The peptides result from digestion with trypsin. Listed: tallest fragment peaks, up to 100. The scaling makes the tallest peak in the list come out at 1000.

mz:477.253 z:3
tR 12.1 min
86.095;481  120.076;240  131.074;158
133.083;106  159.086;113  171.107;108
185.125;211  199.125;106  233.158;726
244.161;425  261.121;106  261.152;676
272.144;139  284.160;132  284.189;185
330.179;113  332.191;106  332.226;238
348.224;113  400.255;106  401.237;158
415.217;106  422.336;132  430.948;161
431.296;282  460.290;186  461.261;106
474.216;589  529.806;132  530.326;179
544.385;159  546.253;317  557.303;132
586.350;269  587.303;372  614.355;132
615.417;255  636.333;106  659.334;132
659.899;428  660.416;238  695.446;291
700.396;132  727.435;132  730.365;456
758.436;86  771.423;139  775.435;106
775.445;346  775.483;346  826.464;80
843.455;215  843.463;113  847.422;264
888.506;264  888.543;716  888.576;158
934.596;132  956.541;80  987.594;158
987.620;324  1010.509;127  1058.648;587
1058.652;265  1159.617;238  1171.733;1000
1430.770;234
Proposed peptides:
* [Carbamidomethyl]-TLSDLIAIMMHK (prob. 75%)
Precursor neutral mass: 1428.737 Da
Peak identities:
ion	m/z
imm L/I	86.10
a2	244.16
y3	415.22
b4	474.22
y4	546.25
b5	587.30
y5	659.33
y6	730.37
b7	771.42
y7	843.46
y8	956.54